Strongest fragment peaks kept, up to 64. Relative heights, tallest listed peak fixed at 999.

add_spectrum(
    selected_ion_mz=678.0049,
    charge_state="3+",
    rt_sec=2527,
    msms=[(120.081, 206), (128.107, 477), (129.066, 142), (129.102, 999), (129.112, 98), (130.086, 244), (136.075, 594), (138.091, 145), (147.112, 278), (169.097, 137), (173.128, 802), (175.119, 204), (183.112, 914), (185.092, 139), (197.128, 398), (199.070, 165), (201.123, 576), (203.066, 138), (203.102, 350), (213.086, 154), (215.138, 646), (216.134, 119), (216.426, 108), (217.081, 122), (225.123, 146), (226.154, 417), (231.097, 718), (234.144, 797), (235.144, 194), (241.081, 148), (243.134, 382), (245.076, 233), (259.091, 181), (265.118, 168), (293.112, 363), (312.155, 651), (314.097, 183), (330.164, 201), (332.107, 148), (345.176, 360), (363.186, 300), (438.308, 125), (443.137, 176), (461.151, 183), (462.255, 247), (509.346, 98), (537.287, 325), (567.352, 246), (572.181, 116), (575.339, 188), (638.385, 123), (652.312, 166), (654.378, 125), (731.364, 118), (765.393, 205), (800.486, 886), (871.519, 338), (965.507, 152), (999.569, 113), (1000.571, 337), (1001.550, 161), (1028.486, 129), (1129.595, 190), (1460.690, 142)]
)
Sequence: VTEIESDEEEAPKLVESK
Reliability: 0.99
Formula: C86H142N20O36
Theoretical neutral mass: 2030.9896 Da
Error: +1.6 ppm
Intensity explained: 73%
Cleavages seen: 12 of 17
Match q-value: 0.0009
Observed mass: 2030.993 Da
Residues whose order the peaks leave open: V1-T2, I4-E5, S6-E8, P12-K13
Ion assignments:
129.102,y1-H2O
130.086,y1-NH3
147.112,y1
169.097,int(AP)
173.128,a2
183.112,b2-H2O
199.070,int(ES-H2O)
201.123,b2
203.066,int(SD)
203.102,int(TE-CO)
213.086,int(TE-H2O)
215.138,int(EI-CO)
216.134,y2-H2O
217.081,int(ES)
225.123,int(EI-H2O)
226.154,int(PK)
231.097,int(TE)
234.144,y2
241.081,int(EE-H2O)
243.134,int(EI)
245.076,int(DE)
259.091,int(EE)
312.155,b3-H2O
314.097,int(ESD-H2O)
330.164,b3
332.107,int(ESD)
345.176,y3-H2O
363.186,y3
438.308,int(PKLV)
461.151,int(ESDE)
462.255,y4
567.352,int(PKLVE)
575.339,y5
654.378,int(PKLVES)
800.486,y7
871.519,y8
1000.571,y9
1129.595,y10
1460.690,y13
Another precursor seems to contribute: YEVTVIDAPGHR (2+, m/z 678.85): y1 175.119, b2 293.112, y5 537.287, y6 652.312, y7 765.393, y9 965.507

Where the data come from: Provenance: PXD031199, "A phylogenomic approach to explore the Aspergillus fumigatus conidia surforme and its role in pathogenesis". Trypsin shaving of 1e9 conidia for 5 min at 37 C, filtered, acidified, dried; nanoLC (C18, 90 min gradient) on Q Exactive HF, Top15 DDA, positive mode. The sample: material: conidial surface peptides (trypsin shaving); medium: potato dextrose agar. Proteins were cut into peptides with trypsin. Instrument = Q Exactive HF.